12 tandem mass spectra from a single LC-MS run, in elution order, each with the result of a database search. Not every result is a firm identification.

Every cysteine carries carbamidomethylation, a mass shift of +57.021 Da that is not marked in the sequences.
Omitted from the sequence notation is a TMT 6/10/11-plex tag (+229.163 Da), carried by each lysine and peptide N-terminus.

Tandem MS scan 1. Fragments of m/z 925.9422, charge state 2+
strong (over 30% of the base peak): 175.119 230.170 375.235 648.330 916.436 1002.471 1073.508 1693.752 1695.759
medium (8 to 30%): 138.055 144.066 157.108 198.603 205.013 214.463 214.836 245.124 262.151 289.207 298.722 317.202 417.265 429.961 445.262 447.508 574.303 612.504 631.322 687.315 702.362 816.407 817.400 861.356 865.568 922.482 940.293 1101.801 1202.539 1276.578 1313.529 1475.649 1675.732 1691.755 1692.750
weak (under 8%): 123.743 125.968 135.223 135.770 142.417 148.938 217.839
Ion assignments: 157.108 [y(1)-H2O] | 175.119 [y(1)] | 230.170 [intact tag] | 245.124 [y(2)-NH3] | 262.151 [y(2)] | 289.207 [a(1)] | 317.202 [b(1)] | 375.235 [y(3)] | 417.265 [a(2)] | 445.262 [b(2)] | 574.303 [b(3)] | 631.322 [b(4)] | 648.330 [y(6)] | 702.362 [b(5)] | 816.407 [b(6)] | 916.436 [precursor-H2O++] | 1002.471 [b(8)] | 1073.508 [b(9)] | 1202.539 [b(10)] | 1276.578 [y(13)] | 1475.649 [b(13)]
Proposed sequence: SQEGANGEAESGELSR selected as M+1
Match confidence: 0.99
Close rivals: none
Species: Homo sapiens
Stretches of unproven order: G7-E8, S11-E13

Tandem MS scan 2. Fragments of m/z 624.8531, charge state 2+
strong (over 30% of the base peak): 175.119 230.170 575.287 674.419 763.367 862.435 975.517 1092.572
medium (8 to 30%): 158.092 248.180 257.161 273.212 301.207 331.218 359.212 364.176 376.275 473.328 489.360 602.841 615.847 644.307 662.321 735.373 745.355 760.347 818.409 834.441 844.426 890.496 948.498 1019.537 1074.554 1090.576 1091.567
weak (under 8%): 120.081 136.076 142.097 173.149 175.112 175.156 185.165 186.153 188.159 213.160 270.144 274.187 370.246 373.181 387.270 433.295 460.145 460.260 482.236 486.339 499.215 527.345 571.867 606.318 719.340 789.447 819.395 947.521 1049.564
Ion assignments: 158.092 [y(1)-NH3] | 175.119 [y(1)] | 185.165 [VL-CO internal] | 213.160 [VL internal] | 230.170 [intact tag] | 257.161 [y(2)-NH3] | 274.187 [y(2)] | 331.218 [a(1)] | 359.212 [b(1)] | 370.246 [y(3)-NH3] | 387.270 [y(3)] | 460.260 [b(2)] | 486.339 [y(4)] | 575.287 [b(3)] | 615.847 [precursor-H2O++] | 644.307 [b(4)-H2O] | 662.321 [b(4)] | 674.419 [y(6)] | 735.373 [a(5)] | 745.355 [b(5)-H2O] | 763.367 [b(5)] | 789.447 [y(7)] | 834.441 [a(6)] | 844.426 [b(6)-H2O] | 862.435 [b(6)] | 890.496 [y(8)] | 947.521 [a(7)] | 975.517 [b(7)]
Proposed sequence: ETDSTVLVR
Match confidence: 0.99
Close rivals: none
Mass error: -0.6 ppm
Species: Homo sapiens
Stretches of unproven order: none

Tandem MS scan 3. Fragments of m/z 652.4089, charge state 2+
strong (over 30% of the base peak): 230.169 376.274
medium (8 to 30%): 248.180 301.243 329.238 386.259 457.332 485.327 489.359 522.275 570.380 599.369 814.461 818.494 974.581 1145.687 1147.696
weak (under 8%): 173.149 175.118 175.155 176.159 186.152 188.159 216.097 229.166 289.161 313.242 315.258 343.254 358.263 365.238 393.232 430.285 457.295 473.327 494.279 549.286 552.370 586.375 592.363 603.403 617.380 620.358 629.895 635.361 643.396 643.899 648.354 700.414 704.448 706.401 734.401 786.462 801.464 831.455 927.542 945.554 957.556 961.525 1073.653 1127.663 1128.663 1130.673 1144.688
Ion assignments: 230.169 [intact tag] | 301.243 [a(1)] | 329.238 [b(1)] | 358.263 [a(2)] | 376.274 [y(1)] | 386.259 [b(2)] | 457.332 [a(3)] | 485.327 [b(3)] | 489.359 [y(2)] | 586.375 [y(3)-NH3] | 599.369 [b(4)] | 603.403 [y(3)] | 643.396 [precursor-NH3++] | 643.899 [precursor-NH3++ isotope] | 700.414 [b(5)] | 704.448 [y(4)] | 786.462 [a(6)] | 801.464 [y(5)-NH3] | 814.461 [b(6)] | 818.494 [y(5)] | 927.542 [b(7)] | 957.556 [y(7)-NH3] | 974.581 [y(7)]
Proposed sequence: VGVNTNLK selected as M+1
Match confidence: 0.90
Close rivals: none
Species: Homo sapiens
Stretches of unproven order: none

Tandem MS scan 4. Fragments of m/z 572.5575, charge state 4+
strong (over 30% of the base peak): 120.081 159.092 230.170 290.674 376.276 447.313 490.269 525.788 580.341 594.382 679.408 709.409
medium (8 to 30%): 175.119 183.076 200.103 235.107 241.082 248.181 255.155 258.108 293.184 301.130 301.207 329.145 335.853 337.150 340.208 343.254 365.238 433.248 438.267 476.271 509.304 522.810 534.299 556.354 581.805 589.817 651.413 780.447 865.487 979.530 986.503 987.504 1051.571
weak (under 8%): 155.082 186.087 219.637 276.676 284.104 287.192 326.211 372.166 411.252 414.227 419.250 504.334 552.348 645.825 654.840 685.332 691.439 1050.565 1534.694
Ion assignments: 120.081 [imm(F)] | 159.092 [imm(W)] | 186.087 [NA internal] | 200.103 [AQ internal] | 219.637 [b(2)++] | 230.170 [intact tag] | 255.155 [b(3)++] | 258.108 [QE internal] | 290.674 [b(4)++] | 301.130 [WN internal] | 301.207 [b(1)] | 329.145 [AQE internal] | 340.208 [b(5)++] | 372.166 [WNA internal] | 376.276 [y(1)] | 433.248 [b(6)++] | 438.267 [b(2)] | 447.313 [y(2)] | 490.269 [b(7)++] | 509.304 [b(3)] | 525.788 [b(8)++] | 552.348 [a(4)] | 580.341 [b(4)] | 589.817 [b(9)++] | 594.382 [y(3)] | 645.825 [b(10)-NH3++] | 651.413 [a(5)] | 679.408 [b(5)] | 709.409 [y(4)] | 780.447 [y(5)] | 865.487 [b(6)] | 979.530 [b(7)] | 1050.565 [b(8)] | 1051.571 [b(8) isotope]
Proposed sequence: AHAAVWNAQEAQADFAK selected as M+1
Match confidence: 0.80
Close rivals: AHAAVWNAQEAQ[Deamidated]ADFAK (0.15)
Species: Homo sapiens

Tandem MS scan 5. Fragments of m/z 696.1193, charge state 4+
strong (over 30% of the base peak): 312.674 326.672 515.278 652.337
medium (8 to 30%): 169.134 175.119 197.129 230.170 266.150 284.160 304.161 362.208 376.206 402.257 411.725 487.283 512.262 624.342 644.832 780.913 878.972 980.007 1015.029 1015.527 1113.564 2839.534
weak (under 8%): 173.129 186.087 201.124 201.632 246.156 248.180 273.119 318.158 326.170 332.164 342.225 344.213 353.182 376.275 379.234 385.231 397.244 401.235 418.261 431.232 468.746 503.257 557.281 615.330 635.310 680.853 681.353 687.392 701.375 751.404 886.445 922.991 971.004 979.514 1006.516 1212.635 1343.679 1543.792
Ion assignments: 169.134 [PV-CO internal] | 173.129 [SI-CO internal] | 175.119 [y(1)] | 186.087 [AN internal] | 197.129 [PV internal] | 201.124 [SI internal] | 201.632 [y(3)++] | 230.170 [intact tag] | 266.150 [SPV-H2O internal] | 273.119 [ANS internal] | 284.160 [SPV internal] | 318.158 [b(4)-NH3++] | 326.672 [b(4)++] | 332.164 [SIM internal] | 344.213 [b(1)] | 376.206 [b(5)++] | 385.231 [y(3)-NH3] | 397.244 [PVSI internal] | 401.235 [b(2)] | 402.257 [y(3)] | 411.725 [b(6)++] | 431.232 [VSIM internal] | 468.746 [b(7)++] | 487.283 [a(3)] | 503.257 [b(8)-H2O++] | 512.262 [b(8)++] | 515.278 [b(3)] | 557.281 [y(5)-NH3] | 615.330 [y(11)++] | 624.342 [a(4)] | 635.310 [b(4)-NH3] | 644.832 [b(11)-H2O++] | 652.337 [b(4)] | 680.853 [y(12)++] | 681.353 [y(12)++ isotope] | 687.392 [y(6)] | 701.375 [b(12)-H2O++] | 751.404 [b(5)] | 780.913 [y(14)++] | 878.972 [y(16)++] | 886.445 [y(8)-NH3] | 971.004 [y(18)-NH3++] | 979.514 [y(18)++] | 1006.516 [y(19)-NH3++] | 1015.029 [y(19)++] | 1015.527 [y(19)++ isotope] | 1113.564 [y(10)-NH3] | 1212.635 [y(11)-NH3] | 1343.679 [y(12)-NH3] | 1543.792 [y(14)-NH3]
Proposed sequence: NGNHVANSPVSIMVVQSEIGDARR selected as M+2
Match confidence: 0.99
Close rivals: none
Species: Homo sapiens
Stretches of unproven order: P9-V10, S11-I12, V14-E18, I19-D21, A22-R23

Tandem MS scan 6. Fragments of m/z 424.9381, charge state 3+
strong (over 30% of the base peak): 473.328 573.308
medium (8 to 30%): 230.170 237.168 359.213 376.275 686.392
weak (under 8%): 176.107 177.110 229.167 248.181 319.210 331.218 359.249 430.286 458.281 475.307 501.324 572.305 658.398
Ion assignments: 230.170 [intact tag] | 237.168 [y(2)++] | 331.218 [a(1)] | 359.213 [b(1)] | 359.249 [y(1)-NH3] | 376.275 [y(1)] | 430.286 [a(2)] | 458.281 [b(2)] | 473.328 [y(2)] | 573.308 [b(3)] | 658.398 [a(4)] | 686.392 [b(4)]
Proposed sequence: EVDLIPK selected as M+1
Match confidence: 0.99
Close rivals: none
Stretches of unproven order: none

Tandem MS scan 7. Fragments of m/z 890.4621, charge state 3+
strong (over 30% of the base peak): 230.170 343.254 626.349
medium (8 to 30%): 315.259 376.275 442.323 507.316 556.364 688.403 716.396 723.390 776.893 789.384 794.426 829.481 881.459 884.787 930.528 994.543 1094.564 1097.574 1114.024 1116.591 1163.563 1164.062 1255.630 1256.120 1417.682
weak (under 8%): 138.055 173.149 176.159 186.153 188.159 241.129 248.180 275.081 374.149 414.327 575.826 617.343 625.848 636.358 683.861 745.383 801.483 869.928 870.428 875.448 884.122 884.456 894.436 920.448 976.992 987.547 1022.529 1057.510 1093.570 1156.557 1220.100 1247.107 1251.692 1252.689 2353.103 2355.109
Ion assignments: 230.170 [intact tag] | 275.081 [NC internal] | 315.259 [a(1)] | 343.254 [b(1)] | 374.149 [VNC internal] | 376.275 [y(1)] | 414.327 [a(2)] | 442.323 [b(2)] | 507.316 [y(2)] | 556.364 [b(3)] | 575.826 [y(8)++] | 617.343 [y(9)-H2O++] | 626.349 [y(9)++] | 636.358 [y(3)] | 683.861 [y(10)++] | 688.403 [a(4)] | 716.396 [b(4)] | 723.390 [y(4)] | 776.893 [y(12)++] | 794.426 [y(5)] | 801.483 [a(5)] | 829.481 [b(5)] | 869.928 [y(14)++] | 870.428 [y(14)++ isotope] | 881.459 [y(6)] | 884.122 [precursor-H2O+++] | 884.456 [precursor-NH3+++] | 884.787 [precursor-NH3+++ isotope] | 920.448 [y(15)++] | 930.528 [b(6)] | 976.992 [y(16)++] | 987.547 [b(7)] | 994.543 [y(7)] | 1114.024 [y(18)++] | 1116.591 [b(8)] | 1163.563 [y(19)++] | 1164.062 [y(19)++ isotope] | 1251.692 [y(9)] | 1252.689 [y(9) isotope] | 1417.682 [b(11)]
Proposed sequence: LVNCLTGEGEDTRLSASEMK selected as M+1
Match confidence: 0.99
Close rivals: none
Species: Homo sapiens
Stretches of unproven order: G9-E10

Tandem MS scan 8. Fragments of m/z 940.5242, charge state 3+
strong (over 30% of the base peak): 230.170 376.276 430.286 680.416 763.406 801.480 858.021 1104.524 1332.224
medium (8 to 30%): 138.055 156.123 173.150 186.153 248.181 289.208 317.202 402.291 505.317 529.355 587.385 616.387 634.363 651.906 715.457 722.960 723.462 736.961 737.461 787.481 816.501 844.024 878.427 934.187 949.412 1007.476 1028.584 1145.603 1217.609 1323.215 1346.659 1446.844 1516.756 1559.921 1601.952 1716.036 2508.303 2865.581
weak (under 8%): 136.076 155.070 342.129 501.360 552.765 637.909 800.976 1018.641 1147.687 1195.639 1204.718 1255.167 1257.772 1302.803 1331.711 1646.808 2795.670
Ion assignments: 230.170 [intact tag] | 289.208 [a(1)] | 317.202 [b(1)] | 342.129 [PED internal] | 376.276 [y(1)] | 402.291 [a(2)] | 430.286 [b(2)] | 501.360 [a(3)] | 505.317 [y(2)] | 529.355 [b(3)] | 552.765 [y(7)++] | 587.385 [b(7)++] | 616.387 [b(4)] | 634.363 [y(3)] | 651.906 [b(8)++] | 680.416 [b(9)++] | 715.457 [b(5)] | 736.961 [b(10)++] | 737.461 [b(10)++ isotope] | 763.406 [y(4)] | 801.480 [b(11)++] | 816.501 [b(6)] | 858.021 [b(12)++] | 878.427 [y(5)] | 934.187 [precursor-H2O+++] | 1007.476 [y(6)] | 1028.584 [b(15)++] | 1104.524 [y(7)] | 1145.603 [y(16)++] | 1217.609 [y(8)] | 1302.803 [b(8)] | 1346.659 [y(9)] | 1516.756 [y(11)] | 1601.952 [b(11)]
Proposed sequence: SLVSVTKEGLELPEDEEEK selected as M+1
Match confidence: 0.99
Close rivals: none
Stretches of unproven order: none

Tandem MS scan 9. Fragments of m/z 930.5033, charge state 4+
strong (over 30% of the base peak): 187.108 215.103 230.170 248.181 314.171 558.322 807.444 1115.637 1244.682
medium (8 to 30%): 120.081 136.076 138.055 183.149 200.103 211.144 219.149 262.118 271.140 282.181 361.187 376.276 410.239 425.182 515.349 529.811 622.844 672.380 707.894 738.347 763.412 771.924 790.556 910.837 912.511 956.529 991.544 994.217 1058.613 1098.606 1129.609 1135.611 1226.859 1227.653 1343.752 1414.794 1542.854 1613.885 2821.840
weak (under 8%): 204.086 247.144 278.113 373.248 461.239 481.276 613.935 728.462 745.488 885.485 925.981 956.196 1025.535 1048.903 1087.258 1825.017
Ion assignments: 120.081 [imm(F)] | 136.076 [imm(Y)] | 183.149 [PL-CO internal] | 200.103 [AQ internal] | 211.144 [PL internal] | 219.149 [VF-CO internal] | 230.170 [intact tag] | 247.144 [VF internal] | 262.118 [FN internal] | 271.140 [AQA internal] | 278.113 [NY internal] | 282.181 [PLA internal] | 361.187 [VFN internal] | 373.248 [y(4)++] | 376.276 [y(1)] | 410.239 [PLAQ internal] | 425.182 [FNY internal] | 481.276 [PLAQA internal] | 515.349 [y(2)-NH3] | 529.811 [y(7)++] | 558.322 [y(8)++] | 622.844 [y(9)++] | 672.380 [y(10)++] | 707.894 [y(11)++] | 728.462 [y(4)-NH3] | 745.488 [y(4)] | 763.412 [y(12)-NH3++] | 771.924 [y(12)++] | 807.444 [y(13)++] | 912.511 [y(15)++] | 991.544 [y(17)++] | 1058.613 [y(7)] | 1098.606 [y(8)-NH3] | 1115.637 [y(8)] | 1227.653 [y(9)-NH3] | 1244.682 [y(9)] | 1343.752 [y(10)] | 1414.794 [y(11)] | 1542.854 [y(12)] | 1613.885 [y(13)]
Proposed sequence: DVVFNYLHATAFQGTPLAQAVEGPSENVRK selected as M+2
Match confidence: 0.85
Close rivals: none
Species: Homo sapiens
Stretches of unproven order: D1-Q13, G14-T15, P16-L17, P24-E26, N27-R29

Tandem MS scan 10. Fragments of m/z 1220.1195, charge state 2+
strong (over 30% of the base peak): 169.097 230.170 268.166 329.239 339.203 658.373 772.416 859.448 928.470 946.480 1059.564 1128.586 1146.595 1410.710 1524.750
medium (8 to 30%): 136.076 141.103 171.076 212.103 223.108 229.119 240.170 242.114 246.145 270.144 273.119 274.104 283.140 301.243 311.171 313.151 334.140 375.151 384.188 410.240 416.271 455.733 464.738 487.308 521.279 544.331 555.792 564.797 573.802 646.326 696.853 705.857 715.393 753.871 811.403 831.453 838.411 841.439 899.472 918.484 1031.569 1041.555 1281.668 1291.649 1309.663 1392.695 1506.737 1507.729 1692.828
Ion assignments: 136.076 [imm(Y)] | 141.103 [PA-CO internal] | 169.097 [PA internal] | 212.103 [NP internal] | 229.119 [y(2)-NH3] | 230.170 [intact tag] | 246.145 [y(2)] | 268.166 [PAV internal] | 273.119 [SAN internal] | 283.140 [NPA internal] | 301.243 [a(1)] | 313.151 [TNP internal] | 329.239 [b(1)] | 339.203 [PAVA internal] | 384.188 [TNPA internal] | 410.240 [PAVAA internal] | 416.271 [b(2)] | 487.308 [b(3)] | 544.331 [b(4)] | 658.373 [b(5)] | 715.393 [b(6)] | 772.416 [b(7)] | 831.453 [a(8)] | 841.439 [b(8)-H2O] | 859.448 [b(8)] | 918.484 [a(9)] | 928.470 [b(9)-H2O] | 946.480 [b(9)] | 1031.569 [a(10)] | 1041.555 [b(10)-H2O] | 1059.564 [b(10)] | 1128.586 [b(11)-H2O] | 1146.595 [b(11)] | 1281.668 [a(12)] | 1291.649 [b(12)-H2O] | 1309.663 [b(12)] | 1392.695 [b(13)-H2O] | 1410.710 [b(13)] | 1506.737 [b(14)-H2O] | 1507.729 [b(14)-NH3] | 1524.750 [b(14)] | 1692.828 [b(16)]
Proposed sequence: VSAGNGGSSLSYTNPAVAATSANL selected as M+1
Match confidence: 0.98
Close rivals: none
Species: Homo sapiens
Stretches of unproven order: P15-A16, V17-A22, N23-L24

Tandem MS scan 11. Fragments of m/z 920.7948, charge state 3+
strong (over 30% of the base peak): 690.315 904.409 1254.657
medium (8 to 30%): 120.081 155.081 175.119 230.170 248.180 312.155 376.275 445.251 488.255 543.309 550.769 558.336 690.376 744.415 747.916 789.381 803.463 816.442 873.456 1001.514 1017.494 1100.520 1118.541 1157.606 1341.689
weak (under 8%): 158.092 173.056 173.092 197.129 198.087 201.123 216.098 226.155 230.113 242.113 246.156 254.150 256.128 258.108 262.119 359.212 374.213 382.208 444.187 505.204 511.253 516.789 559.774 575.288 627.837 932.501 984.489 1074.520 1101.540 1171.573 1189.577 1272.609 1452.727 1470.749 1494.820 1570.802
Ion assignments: 155.081 [PG internal] | 158.092 [y(1)-NH3] | 173.092 [TA internal] | 175.119 [y(1)] | 198.087 [QS-H2O internal] | 216.098 [QS internal] | 230.113 [TQ internal] | 230.170 [intact tag] | 242.113 [SPG internal] | 246.156 [y(2)] | 254.150 [PGV internal] | 258.108 [QE internal] | 359.212 [b(1)] | 374.213 [y(3)] | 382.208 [PGVQ internal] | 444.187 [QEW internal] | 445.251 [y(4)] | 488.255 [b(2)] | 511.253 [PGVQE internal] | 558.336 [y(5)] | 575.288 [b(3)] | 627.837 [y(11)++] | 690.315 [b(4)] | 744.415 [y(6)] | 789.381 [b(5)] | 873.456 [y(7)] | 904.409 [b(6)] | 984.489 [y(8)-NH3] | 1001.514 [y(8)] | 1017.494 [b(7)] | 1118.541 [b(8)] | 1157.606 [y(10)] | 1171.573 [b(9)-H2O] | 1189.577 [b(9)] | 1254.657 [y(11)] | 1272.609 [b(10)-H2O] | 1341.689 [y(12)] | 1452.727 [y(13)-NH3] | 1570.802 [y(14)]
Proposed sequence: EESDVDLTATQSPGVQEWLAQAR selected as M+1
Match confidence: 0.99
Close rivals: none
Species: Homo sapiens
Stretches of unproven order: T10-Q11, G14-V15

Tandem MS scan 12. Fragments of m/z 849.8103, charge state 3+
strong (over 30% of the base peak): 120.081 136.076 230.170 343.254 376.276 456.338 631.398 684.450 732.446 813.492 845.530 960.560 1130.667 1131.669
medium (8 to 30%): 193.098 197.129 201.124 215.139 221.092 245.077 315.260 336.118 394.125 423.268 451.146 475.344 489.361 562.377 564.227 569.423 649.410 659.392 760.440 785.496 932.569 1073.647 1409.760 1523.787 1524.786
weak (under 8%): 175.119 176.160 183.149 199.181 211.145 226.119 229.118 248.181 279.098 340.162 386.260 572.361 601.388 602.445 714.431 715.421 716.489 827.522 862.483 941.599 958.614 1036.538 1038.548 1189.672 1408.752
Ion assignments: 120.081 [imm(F)] | 136.076 [imm(Y)] | 193.098 [GY-CO internal] | 201.124 [LD-CO internal] | 221.092 [GY internal] | 229.118 [LD internal] | 230.170 [intact tag] | 245.077 [DE internal] | 279.098 [YD internal] | 315.260 [a(1)] | 336.118 [GYD internal] | 343.254 [b(1)] | 376.276 [y(1)] | 394.125 [YDD internal] | 451.146 [GYDD internal] | 456.338 [b(2)] | 475.344 [y(2)] | 562.377 [y(3)] | 569.423 [b(3)] | 631.398 [y(4)-H2O] | 649.410 [y(4)] | 684.450 [b(4)] | 732.446 [y(5)-CH4SO] | 785.496 [a(5)] | 813.492 [b(5)] | 845.530 [y(6)-CH4SO] | 932.569 [a(6)] | 958.614 [y(7)-CH4SO] | 960.560 [b(6)] | 1073.647 [b(7)] | 1130.667 [b(8)] | 1131.669 [b(8) isotope] | 1408.752 [b(10)] | 1409.760 [b(10) isotope] | 1523.787 [b(11)] | 1524.786 [b(11) isotope]
Proposed sequence: LLLDEFLGYDDILM[Oxidation]SSVK selected as M+2
Match confidence: 0.90
Close rivals: none
Species: Homo sapiens
Stretches of unproven order: Y9-D10, I12-M14

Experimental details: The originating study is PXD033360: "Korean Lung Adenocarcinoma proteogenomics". The biological material was derived from Homo sapiens. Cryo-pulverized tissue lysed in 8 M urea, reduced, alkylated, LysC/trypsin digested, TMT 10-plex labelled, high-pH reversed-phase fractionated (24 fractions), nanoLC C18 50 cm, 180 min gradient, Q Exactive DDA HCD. Recorded for this sample: material: lung tissue; clinical group: never-smoker lung adenocarcinoma without EGFR or ALK alteration; extract: tryptic peptides, high-pH reversed-phase fraction, global proteome; fraction: 16. Protein cleavage by trypsin. The spectra come from Q Exactive, and fragmentation was by HCD.